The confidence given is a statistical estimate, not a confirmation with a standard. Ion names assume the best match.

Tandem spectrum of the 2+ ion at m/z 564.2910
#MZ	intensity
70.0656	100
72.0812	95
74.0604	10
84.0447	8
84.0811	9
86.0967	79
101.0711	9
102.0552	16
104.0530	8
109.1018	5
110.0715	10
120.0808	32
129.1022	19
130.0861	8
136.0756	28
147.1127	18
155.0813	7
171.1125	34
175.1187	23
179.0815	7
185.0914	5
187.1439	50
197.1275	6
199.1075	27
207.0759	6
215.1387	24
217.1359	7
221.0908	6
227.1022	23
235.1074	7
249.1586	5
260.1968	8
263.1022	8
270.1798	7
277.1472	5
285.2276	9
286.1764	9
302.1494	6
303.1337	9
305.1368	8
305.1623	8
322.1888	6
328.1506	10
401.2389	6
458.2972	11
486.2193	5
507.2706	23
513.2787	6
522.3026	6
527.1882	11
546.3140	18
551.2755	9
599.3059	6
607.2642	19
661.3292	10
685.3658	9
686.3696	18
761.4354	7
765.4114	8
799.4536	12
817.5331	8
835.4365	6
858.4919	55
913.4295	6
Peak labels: 72.08 (immonium V); 74.06 (a1+); 84.04 (immonium E-H2O); 86.10 (immonium L/I); 102.06 (immonium E); 120.08 (immonium F); 136.08 (immonium Y); 175.12 (y1+); 187.14 (a2+); 197.13 (b2-H2O+); 215.14 (b2+); 286.18 (b3+); 305.16 (y2-NH3+); 322.19 (y2+); 913.43 (y7+)
Best match: TIAVYEEFR
Posterior probability: 0.90
Modifications: none; Share of listed intensity explained: 38%; Bond coverage: 4 of 8; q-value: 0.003; Protein: VPS10 domain-containing receptor SorCS1 (SORCS1, Q8WY21); Measured neutral mass: 1126.567 Da; Residues whose order the peaks leave open: T1-I2, V4-E7

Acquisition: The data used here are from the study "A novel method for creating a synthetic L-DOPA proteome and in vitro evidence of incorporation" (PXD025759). Sample species: Homo sapiens. The sample: strain: SH-SY5Y; material: cell lysate tryptic digest (pooled, untreated cells); treatment: none (unconverted control digest); dose: none. Proteins were cut into peptides with trypsin. Mass spectrometer: Q Exactive.